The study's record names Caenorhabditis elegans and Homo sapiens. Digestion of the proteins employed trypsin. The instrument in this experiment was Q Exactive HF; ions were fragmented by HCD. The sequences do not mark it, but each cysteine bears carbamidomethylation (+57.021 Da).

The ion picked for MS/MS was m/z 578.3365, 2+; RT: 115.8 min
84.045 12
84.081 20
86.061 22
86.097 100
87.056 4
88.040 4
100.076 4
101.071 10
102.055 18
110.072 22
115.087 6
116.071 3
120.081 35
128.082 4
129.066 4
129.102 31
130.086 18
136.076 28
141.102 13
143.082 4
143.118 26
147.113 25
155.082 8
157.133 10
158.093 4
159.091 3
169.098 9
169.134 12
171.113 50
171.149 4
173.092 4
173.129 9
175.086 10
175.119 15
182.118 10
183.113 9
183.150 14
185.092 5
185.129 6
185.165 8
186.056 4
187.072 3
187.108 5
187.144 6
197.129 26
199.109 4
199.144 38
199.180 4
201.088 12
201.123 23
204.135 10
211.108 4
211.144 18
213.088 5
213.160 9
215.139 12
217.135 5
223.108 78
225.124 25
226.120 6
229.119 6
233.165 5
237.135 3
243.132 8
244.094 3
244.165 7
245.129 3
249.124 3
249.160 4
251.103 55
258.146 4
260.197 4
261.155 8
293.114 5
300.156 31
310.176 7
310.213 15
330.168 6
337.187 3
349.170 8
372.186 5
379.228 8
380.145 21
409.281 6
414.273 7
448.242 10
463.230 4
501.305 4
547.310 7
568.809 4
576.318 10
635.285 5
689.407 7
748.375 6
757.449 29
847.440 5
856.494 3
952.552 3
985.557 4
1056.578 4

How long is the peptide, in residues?
It has 11 residues.

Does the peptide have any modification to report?
No, none to report.

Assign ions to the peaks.
86.097 = L/I immonium | 171.113 = b2 | 129.102 = y1-18 | 300.156 = b3 | 757.449 = y7 | 143.118 = a2 | 147.113 = y1 | 84.081 = K-17 immonium | 102.055 = E immonium | 130.086 = y1-17 | 310.213 = internal VPL | 84.045 = E-18 immonium | 448.242 = y4 | 349.170 = y3 | 379.228 = y7^2+ | 547.310 = y5 | 409.281 = internal VPLV | 985.557 = y9 | 88.040 = D immonium

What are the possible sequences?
{"VAEVPLVVSDK": "99%"}

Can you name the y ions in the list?
y1, y3, y4, y5, y7 and y9.

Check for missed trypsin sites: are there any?
None were missed.

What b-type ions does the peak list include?
b2 and b3.

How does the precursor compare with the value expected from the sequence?
The theoretical value, m/z 578.3346, yields a relative error of +3.2 ppm.